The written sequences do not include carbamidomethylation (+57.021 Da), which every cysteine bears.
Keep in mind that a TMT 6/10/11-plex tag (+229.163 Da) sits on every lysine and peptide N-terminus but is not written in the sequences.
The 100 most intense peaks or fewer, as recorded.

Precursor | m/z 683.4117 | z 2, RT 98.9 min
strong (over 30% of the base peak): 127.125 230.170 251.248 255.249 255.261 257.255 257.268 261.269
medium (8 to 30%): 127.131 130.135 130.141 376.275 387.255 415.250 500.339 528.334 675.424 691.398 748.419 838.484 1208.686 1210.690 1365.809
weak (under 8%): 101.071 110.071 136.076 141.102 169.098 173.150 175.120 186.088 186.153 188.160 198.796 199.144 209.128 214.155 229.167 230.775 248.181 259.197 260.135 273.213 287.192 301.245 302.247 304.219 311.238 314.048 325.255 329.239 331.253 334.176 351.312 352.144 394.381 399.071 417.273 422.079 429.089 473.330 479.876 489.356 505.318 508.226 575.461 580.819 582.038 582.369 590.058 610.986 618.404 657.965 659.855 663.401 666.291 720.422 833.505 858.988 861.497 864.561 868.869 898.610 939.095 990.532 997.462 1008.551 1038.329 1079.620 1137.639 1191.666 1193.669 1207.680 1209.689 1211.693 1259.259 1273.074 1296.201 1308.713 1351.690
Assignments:
tag ion 230.17
reporter ion 127.13
b2 415.25
reporter ion 127.13
precursor 1365.81
reporter ion 130.14
reporter ion 130.14
b3 528.33
y1 376.28
y4 675.42
a2 387.26
a3 500.34
b5 748.42
b4 691.40
y5 838.48
b1 287.19
y2 505.32
a6 833.51
a4 663.40
b6 861.50
a1 259.20
immonium Y 136.08
y3 618.40
y7 1079.62
a5 720.42
int. LYG 334.18
immonium Q 101.07
Shortlist:
#1 GQLYGLEK - confident, 99%
Modifications: only the fixed ones; Formula: C57[13C]8H106N12[15N]2O17; Theoretical neutral mass: 1364.8069 Da; Explained intensity: 43%; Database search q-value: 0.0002; Neutral mass: 1364.809 Da

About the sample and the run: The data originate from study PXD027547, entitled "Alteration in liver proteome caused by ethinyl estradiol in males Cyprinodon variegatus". Organism of origin: Cyprinodon variegatus. The sample: run type: fraction series; material: liver; sex: male; TMT mix: 5 ethinyl estradiol 100 ng/L pools and 5 solvent control (DMSO) pools; time: 7 days exposure. The proteins had been digested by trypsin. Instrument | LTQ Orbitrap Elite.